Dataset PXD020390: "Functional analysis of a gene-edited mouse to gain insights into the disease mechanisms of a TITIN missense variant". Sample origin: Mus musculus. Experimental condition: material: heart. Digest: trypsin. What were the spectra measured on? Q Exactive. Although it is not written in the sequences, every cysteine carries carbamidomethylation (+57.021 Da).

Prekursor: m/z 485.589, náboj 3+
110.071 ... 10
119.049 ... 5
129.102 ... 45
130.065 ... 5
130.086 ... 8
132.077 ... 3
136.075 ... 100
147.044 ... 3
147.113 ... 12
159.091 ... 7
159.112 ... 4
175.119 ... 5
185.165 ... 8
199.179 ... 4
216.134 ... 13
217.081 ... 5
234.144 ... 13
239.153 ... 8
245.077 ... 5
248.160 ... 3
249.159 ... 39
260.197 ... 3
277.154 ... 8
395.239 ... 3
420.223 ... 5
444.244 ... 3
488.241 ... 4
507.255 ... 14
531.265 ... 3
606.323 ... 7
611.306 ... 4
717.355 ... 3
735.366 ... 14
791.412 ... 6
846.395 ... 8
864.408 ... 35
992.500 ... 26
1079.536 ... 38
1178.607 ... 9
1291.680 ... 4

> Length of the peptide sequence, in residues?
The peptide is 12 residues long.

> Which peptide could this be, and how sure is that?
YLVSKEEVSWSK
Estimated probability: 0.99

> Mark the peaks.
129.102: y1-18 | 130.086: y1-17 | 136.075: imm(Y) | 147.113: y1 | 159.091: imm(W) | 216.134: y2-18 | 234.144: y2 | 249.159: a2 | 277.154: b2 | 420.223: y3 | 444.244: internal VSKE | 488.241: y8-17^2 | 507.255: y4 | 531.265: y9-18^2 | 606.323: y5 | 611.306: b10^2 | 717.355: y6-18 | 735.366: y6 | 846.395: y7-18 | 864.408: y7 | 992.500: y8 | 1079.536: y9 | 1178.607: y10 | 1291.680: y11

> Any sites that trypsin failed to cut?
1 (after K5).

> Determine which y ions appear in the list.
y1, y2, y3, y4, y5, y6, y7, y8, y9, y10 and y11.

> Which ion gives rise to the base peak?
m/z: 136.075 | Ion: imm(Y) | Description: the immonium ion of tyrosine